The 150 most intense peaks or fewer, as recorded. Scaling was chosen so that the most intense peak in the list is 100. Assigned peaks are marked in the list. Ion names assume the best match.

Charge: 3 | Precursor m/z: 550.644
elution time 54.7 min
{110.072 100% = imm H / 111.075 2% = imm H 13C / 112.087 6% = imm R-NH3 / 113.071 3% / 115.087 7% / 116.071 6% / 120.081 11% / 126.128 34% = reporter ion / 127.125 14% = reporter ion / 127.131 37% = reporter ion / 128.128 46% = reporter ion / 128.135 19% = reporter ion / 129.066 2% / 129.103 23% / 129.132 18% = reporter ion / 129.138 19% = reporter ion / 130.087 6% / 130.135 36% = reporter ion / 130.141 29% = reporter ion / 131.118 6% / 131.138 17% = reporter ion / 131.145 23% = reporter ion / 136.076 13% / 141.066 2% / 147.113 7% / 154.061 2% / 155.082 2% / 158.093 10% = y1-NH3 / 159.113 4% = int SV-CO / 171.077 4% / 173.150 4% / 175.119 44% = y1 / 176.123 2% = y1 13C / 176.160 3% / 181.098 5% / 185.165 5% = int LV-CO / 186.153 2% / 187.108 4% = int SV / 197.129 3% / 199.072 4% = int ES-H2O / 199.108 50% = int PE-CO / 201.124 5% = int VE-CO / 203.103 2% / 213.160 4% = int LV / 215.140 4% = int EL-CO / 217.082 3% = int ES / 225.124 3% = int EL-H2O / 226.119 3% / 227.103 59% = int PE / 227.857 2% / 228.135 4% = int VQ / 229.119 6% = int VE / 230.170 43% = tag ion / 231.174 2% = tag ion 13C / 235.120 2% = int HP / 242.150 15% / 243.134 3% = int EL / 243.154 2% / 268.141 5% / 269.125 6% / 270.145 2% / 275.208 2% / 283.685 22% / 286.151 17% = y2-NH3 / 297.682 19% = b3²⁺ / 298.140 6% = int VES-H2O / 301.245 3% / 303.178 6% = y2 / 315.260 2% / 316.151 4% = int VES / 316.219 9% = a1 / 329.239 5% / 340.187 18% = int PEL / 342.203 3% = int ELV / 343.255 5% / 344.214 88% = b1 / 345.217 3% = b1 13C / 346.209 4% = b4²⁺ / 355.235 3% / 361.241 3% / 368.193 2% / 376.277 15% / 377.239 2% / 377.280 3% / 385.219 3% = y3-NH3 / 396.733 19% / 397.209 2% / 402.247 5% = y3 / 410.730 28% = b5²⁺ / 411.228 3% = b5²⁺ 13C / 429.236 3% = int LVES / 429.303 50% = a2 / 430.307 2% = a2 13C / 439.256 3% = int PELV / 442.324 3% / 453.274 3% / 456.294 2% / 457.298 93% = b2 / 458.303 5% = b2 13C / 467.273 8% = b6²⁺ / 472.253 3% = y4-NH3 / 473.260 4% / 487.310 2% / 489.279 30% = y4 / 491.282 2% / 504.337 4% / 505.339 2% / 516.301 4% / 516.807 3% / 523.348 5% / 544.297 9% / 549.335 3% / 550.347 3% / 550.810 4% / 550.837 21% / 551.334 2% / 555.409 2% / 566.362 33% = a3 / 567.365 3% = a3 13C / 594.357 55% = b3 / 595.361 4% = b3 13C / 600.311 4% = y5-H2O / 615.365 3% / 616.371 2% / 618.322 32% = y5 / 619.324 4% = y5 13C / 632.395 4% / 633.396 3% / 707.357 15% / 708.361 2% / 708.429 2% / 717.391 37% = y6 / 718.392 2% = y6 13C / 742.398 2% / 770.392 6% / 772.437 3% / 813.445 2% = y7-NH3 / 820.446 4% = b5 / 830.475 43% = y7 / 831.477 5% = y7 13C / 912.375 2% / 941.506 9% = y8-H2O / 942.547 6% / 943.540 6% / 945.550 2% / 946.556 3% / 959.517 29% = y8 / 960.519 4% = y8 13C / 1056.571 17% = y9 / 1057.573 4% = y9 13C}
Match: (tmt)-NLHPELVESVQR
Certainty: 99%
Modifications: a TMT 6/10/11-plex tag on the N-terminus
Chemical formula: C69[13C]4H121N20[15N]O22
Theoretical neutral mass: 1648.9100 Da
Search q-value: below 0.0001
Stretches of unproven order: none

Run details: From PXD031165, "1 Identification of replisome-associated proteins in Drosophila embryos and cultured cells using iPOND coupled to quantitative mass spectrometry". Source organism: Drosophila melanogaster. iPOND (isolation of proteins on nascent DNA) coupled to TMT quantitative proteomics was used to identify replication fork-associated proteins in post-MZT Drosophila embryos and cultured S2 cells. EdU pulse-labelled samples were compared with thymidine chase controls across biological replicates multiplexed in one TMT experiment per system. Recorded for this sample: extract: iPOND streptavidin pull-down of EdU-labelled nascent chromatin; multiplexed conditions: EdU pulse and thymidine chase replicates. Proteolytic enzyme: trypsin. The experiment used HCD for fragmentation.